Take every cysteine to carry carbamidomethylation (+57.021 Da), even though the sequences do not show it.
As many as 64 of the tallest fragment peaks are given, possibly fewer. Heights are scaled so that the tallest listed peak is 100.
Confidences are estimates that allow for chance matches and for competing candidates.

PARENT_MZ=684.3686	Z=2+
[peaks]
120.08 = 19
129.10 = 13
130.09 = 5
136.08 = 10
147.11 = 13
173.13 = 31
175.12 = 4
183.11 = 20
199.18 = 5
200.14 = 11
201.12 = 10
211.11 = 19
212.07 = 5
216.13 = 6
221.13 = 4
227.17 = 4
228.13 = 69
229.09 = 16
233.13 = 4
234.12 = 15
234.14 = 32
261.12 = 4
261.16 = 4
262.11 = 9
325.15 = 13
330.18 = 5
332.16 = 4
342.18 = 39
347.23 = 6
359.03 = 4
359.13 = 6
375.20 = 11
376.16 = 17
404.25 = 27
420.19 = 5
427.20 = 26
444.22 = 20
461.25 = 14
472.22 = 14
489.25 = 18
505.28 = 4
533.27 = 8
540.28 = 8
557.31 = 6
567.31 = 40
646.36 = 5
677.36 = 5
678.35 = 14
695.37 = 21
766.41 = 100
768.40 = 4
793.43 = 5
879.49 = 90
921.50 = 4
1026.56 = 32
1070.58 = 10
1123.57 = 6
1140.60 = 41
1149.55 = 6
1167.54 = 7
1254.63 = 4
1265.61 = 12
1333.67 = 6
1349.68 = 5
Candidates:
  LNNFLAQYGISK (secure, 99%)
PTMs: none
Calculated mass: 1366.7245 Da
Mass error: -1.4 ppm
Bond coverage: 10 of 11
From protein: ADP-ribosylation factor GTPase-activating protein AGD7 (AGD7, O80925)
Peak annotations: 120.08 imm F, 129.10 y_1-H2O+, 130.09 y_1-NH3+, 136.08 imm Y, 147.11 y_1+, 173.13 internal IS-CO, 183.11 internal IS-H2O, 200.14 a_2+, 201.12 internal IS, 211.11 b_2-NH3+, 216.13 y_2-H2O+, 228.13 b_2+, 229.09 internal NN, 234.14 y_2+, 261.16 internal FL, 325.15 b_3-NH3+, 342.18 b_3+, 347.23 y_3+, 375.20 internal NFL, 376.16 internal NNF, 404.25 y_4+, 420.19 internal AQYG, 461.25 a_4+, 472.22 b_4-NH3+, 489.25 b_4+, 505.28 y_9-NH3++, 567.31 y_5+, 677.36 y_6-H2O+, 678.35 y_6-NH3+, 695.37 y_6+, 766.41 y_7+, 879.49 y_8+, 1026.56 y_9+, 1123.57 y_10-NH3+, 1140.60 y_10+

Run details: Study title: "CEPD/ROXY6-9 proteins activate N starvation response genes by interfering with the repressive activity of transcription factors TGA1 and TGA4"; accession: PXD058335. The analysed material came from Arabidopsis thaliana. Sample details: strain: Col-0; material: root; treatment: biotin 150 µM, 1 h; extract: streptavidin pull-down of biotinylated proteins. The proteins were cleaved with trypsin. The mass spectrometer was Q Exactive HF. Processing: isotope clusters collapsed and converted to charge 1; other peaks left as measured.